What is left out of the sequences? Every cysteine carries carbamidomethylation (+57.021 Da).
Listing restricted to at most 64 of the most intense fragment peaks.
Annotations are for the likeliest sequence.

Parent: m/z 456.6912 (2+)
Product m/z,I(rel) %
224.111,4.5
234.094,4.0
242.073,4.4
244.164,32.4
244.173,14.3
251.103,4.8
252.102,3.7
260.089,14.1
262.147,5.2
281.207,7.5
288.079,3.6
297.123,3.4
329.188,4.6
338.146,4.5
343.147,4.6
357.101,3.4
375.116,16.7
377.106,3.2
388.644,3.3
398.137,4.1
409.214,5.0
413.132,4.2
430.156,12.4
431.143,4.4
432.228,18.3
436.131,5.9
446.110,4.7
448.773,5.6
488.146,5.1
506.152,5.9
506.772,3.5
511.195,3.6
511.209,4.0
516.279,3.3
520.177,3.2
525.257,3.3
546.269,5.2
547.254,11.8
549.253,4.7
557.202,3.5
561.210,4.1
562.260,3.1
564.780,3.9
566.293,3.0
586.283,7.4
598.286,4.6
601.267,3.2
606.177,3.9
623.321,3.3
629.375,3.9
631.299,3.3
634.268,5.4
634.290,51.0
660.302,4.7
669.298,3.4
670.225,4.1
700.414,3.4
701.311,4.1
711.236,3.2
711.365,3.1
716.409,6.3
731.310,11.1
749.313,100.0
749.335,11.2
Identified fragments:
749.313	y7
634.290	y6
244.164	y2
432.228	y4
375.116	internal-DSDG
260.089	internal-SDG
547.254	y5
731.310	y7-H2O
251.103	a2
Match: YDSDGMPK (99%)
Chemical formula: C38H57N9O15S
Bond coverage: 5 of 7
Neutral mass: 911.368 Da
Order not shown by the fragments: G5-M6, P7-K8

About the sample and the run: Material from Schizosaccharomyces pombe 927 was analysed. The sample: material: mitochondria; extract: anti-cMyc immunoprecipitate. enzyme=trypsin. Acquisition was done on timsTOF Pro.